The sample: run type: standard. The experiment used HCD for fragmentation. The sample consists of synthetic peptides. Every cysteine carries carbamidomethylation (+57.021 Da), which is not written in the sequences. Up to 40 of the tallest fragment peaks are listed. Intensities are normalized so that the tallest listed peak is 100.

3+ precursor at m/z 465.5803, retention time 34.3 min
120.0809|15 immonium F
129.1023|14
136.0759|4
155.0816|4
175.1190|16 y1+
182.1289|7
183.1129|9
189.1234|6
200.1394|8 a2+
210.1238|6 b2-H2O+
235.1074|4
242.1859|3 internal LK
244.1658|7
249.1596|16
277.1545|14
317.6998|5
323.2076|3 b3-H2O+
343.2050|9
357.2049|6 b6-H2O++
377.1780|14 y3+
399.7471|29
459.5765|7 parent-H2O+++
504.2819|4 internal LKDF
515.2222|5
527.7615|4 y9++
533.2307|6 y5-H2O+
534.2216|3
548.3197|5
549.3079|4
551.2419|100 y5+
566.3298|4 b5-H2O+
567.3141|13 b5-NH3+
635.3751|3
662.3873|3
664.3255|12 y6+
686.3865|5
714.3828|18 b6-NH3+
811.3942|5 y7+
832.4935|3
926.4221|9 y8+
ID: QVLKDFLSSSDR (99%)
Mods: none | Chemical formula: C60H99N17O21 | Explained intensity: 61% | Backbone bonds with an ion: 7 of 11 | Residues the ladder does not order: Q1-L3, S10-D11